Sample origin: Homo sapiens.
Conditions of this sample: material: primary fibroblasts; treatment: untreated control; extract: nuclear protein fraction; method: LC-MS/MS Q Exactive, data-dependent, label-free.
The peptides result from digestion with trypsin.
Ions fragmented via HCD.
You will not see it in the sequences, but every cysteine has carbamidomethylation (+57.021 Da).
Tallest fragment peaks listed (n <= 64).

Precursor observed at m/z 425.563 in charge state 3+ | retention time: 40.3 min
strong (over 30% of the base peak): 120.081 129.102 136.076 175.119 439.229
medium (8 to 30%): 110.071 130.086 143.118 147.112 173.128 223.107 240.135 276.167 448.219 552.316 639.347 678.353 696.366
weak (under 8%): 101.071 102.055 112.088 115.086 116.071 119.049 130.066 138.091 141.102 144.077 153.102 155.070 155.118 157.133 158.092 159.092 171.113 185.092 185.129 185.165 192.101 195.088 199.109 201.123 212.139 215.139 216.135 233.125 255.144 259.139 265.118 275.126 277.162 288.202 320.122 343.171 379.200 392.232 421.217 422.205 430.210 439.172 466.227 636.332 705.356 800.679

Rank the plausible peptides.
- KSYSLGSIYTR (prob. 0.99)

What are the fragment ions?
immonium R-NH3: 112.088
immonium Y: 136.076
internal-LG-CO: 143.118
y1-NH3: 158.092
internal-LG: 171.113
internal-SL-CO: 173.128
y1: 175.119
b2-NH3: 199.109
internal-SL: 201.123
b2: 216.135
y2-NH3: 259.139
internal-YT: 265.118
y2: 276.167
b3: 379.200
y3-H2O: 421.217
y3-NH3: 422.205
y3: 439.229
b4-H2O: 448.219
b4: 466.227
y4: 552.316
b6: 636.332
y5: 639.347
y6-H2O: 678.353
y6: 696.366
b7-H2O: 705.356

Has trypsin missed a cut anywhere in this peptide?
Uncut after K1; total 1.

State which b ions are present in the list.
b2, b3, b4 and b6.

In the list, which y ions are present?
y1, y2, y3, y4, y5 and y6.